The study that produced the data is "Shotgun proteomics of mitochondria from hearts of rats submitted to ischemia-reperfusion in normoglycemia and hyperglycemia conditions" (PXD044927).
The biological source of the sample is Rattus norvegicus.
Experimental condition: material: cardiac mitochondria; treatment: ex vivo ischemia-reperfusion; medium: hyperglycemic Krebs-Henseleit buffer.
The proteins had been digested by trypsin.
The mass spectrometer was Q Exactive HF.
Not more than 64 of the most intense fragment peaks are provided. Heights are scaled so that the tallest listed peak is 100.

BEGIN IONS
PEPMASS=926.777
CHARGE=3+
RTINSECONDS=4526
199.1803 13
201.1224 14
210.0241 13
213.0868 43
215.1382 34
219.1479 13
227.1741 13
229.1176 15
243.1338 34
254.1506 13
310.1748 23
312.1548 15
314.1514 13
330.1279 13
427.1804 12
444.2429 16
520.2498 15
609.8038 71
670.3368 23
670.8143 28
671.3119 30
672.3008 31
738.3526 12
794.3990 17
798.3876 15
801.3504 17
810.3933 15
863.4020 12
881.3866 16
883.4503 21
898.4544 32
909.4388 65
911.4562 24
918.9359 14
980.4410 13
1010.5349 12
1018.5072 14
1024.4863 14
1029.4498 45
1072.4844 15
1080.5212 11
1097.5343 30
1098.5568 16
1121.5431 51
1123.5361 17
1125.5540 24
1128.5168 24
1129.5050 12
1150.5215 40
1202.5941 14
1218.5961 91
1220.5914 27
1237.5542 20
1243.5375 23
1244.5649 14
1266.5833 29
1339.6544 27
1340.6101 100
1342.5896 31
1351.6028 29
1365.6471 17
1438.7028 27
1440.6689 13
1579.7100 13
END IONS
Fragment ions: 201.1224 y2-NH3; 215.1382 a2; 243.1338 b2; 312.1548 int. DVP; 330.1279 int. DVD; 427.1804 int. DVPD; 444.2429 y4; 670.3368 b13²⁺; 670.8143 y11²⁺; 671.3119 y11²⁺ M+1; 672.3008 y5; 801.3504 y6; 1010.5349 b10; 1029.4498 y8; 1125.5540 b11; 1128.5168 y9; 1243.5375 y10; 1339.6544 b13; 1340.6101 y11
Rank 1: LEGELKGPSVDVDVPDVDLEC(+125.05)PEAK (confidence 90%)
Bonds covered: 11 of 24
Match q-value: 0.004
Protein: AHNAK nucleoprotein (Ahnak, A0ABK0LFP9)
Protein's organism: Rattus norvegicus
Order taken from the database: L1-E2, G3-V10, V12-D13, D18-L19, P22-K25